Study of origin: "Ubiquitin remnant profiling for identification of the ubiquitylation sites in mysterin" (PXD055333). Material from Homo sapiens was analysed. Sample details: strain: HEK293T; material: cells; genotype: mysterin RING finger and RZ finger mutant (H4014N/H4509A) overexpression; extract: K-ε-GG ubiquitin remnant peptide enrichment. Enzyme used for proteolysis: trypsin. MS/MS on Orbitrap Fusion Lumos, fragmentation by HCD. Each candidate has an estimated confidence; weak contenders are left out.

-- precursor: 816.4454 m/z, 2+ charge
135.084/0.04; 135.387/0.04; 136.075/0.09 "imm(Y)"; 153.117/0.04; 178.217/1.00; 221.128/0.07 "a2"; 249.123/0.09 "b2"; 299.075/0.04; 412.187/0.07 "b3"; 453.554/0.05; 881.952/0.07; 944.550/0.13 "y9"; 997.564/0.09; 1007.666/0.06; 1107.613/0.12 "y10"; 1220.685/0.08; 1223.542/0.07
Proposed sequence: TFYLYTVNILSAAR
Match probability: 90%
Could also be: none close
PTMs: none | Formula: C77H118N18O21 | Calculated mass: 1630.8719 Da | Precursor error: +2.7 ppm | Intensity explained: 26% | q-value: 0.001 | Taxon: Homo sapiens | Measured neutral mass: 1630.876 Da